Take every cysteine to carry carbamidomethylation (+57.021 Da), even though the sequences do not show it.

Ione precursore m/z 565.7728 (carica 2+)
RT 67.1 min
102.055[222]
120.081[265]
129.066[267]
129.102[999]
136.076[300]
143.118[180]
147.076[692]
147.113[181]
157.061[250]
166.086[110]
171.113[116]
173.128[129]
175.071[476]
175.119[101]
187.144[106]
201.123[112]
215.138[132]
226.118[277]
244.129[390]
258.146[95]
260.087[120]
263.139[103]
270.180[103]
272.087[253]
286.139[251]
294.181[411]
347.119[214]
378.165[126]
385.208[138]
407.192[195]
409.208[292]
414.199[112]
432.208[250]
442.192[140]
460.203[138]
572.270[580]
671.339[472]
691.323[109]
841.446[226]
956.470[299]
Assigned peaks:
- y_1, 166.086
- y_2, 294.181
- y_3, 409.208
- y_4, 572.270
- y_5, 671.339
- y_7, 841.446
- y_8, 956.470
- b_2, 175.071
- b_4, 347.119
- b_5, 460.203
- b_2-H2O, 157.061
- b_3-H2O, 272.087
- b_5-H2O, 442.192
- a_2, 147.076
- a_5, 432.208
- int GL-CO, 143.118
- int GL, 171.113
- int DK, 244.129
- int SDG, 260.087
- int VY, 263.139
- int GLV, 270.180
- int DGL, 286.139
- int VYD, 378.165
- int DGLV, 385.208
- int YDK, 407.192
- imm. F, 120.081
- imm. Y, 136.076
Likeliest peptide: SSDGLVYDKF
Est. probability: 99%
Theoretical neutral mass: 1129.5292 Da | Precursor mass error: +1.7 ppm | Share of listed intensity explained: 71% | Backbone bonds with an ion: 8 of 9 | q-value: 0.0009 | Measured neutral mass: 1129.531 Da

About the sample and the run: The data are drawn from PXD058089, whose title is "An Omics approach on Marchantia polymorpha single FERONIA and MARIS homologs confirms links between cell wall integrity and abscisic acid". Organism(s): Marchantia polymorpha. Sample conditions: run type: fraction series; material: thallus with rhizoids; pooled conditions: Tak-1, Tak-2, Mpfer-1, Mpmri-1; extract: strong cation exchange fractionation; fraction: SCX fraction 5. Digested with trypsin. Fragmentation: HCD; instrument: Q Exactive Plus.